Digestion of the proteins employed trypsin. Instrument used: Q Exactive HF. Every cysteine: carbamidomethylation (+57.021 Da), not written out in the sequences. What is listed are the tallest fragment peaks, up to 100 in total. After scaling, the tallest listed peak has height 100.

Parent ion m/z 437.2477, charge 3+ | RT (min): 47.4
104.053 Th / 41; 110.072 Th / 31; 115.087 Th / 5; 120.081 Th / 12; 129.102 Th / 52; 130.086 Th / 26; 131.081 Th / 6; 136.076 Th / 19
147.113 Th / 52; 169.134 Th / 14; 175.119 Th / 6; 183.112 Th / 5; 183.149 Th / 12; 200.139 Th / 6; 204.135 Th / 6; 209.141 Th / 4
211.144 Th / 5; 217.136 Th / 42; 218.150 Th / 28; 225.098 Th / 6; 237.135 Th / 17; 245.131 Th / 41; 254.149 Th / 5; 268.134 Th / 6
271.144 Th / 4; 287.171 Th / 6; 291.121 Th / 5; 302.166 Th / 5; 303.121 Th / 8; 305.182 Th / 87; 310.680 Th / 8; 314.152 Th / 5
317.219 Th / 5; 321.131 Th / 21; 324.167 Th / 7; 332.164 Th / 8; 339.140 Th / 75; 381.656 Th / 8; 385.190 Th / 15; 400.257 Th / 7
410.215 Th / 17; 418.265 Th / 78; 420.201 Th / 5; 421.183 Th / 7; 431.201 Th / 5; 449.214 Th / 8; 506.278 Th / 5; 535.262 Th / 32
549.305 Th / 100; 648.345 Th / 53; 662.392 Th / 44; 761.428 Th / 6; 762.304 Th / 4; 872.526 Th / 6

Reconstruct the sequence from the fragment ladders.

Neutral mass 1308.721 Da (precursor m/z 437.2477, 3+).

y ladder (C-terminus first), start = water + proton (19.018):
y1 147.113: +128.095 = K
y2 218.150: +71.037 = A
y3 305.182: +87.032 = S
y4 418.265: +113.083 = L/I
y5 549.305: +131.040 = M
y6 662.392: +113.087 = L/I
y8 872.526: +210.134 = possibly L/I + P
Last y -> MH+ (whole peptide): 437.20 = a gap of unknown composition

We read the b series from the N-terminus, starting from a proton (1.007):
b(n) 339.140: +338.133 = a gap of unknown composition
b(n) 535.262: +196.122 = possibly P + V
b(n) 648.345: +113.083 = L/I
b(n) 761.428: +113.083 = L/I

Joining the ladders at b 339.140 and y 872.526: 99.07 = V
Joining the ladders at b 535.262 and y 872.526: 97.05 = P

The steps fix {338.133}VPLLMLSAK, where a mass stands for residues that they leave open. I and L are not distinguished.

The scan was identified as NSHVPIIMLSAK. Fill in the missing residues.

NSH accounts for the 338.133 gap (calc. 338.134).
The whole peptide comes to 1308.722 Da, against 1308.721 measured.

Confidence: 99%
Interpreted peaks: 104.05 = Imm-M, 110.07 = Imm-H, 129.10 = y1-H2O, 130.09 = y1-NH3, 147.11 = y1, 183.15 = int. PI-CO, 200.14 = y2-H2O, 209.14 = int. HV-CO, 211.14 = int. PI, 217.14 = int. IM-CO, 218.15 = y2, 225.10 = int. SH, 237.14 = int. HV, 245.13 = int. IM, 268.13 = b5²⁺, 287.17 = y3-H2O, 305.18 = y3, 314.15 = int. MLS-H2O, 321.13 = b3-H2O, 324.17 = int. SHV, 332.16 = int. MLS, 339.14 = b3, 400.26 = y4-H2O, 418.27 = y4, 420.20 = b4-H2O, 421.18 = b4-NH3, 535.26 = b5, 549.31 = y5, 648.35 = b6, 662.39 = y6, 761.43 = b7, 872.53 = y8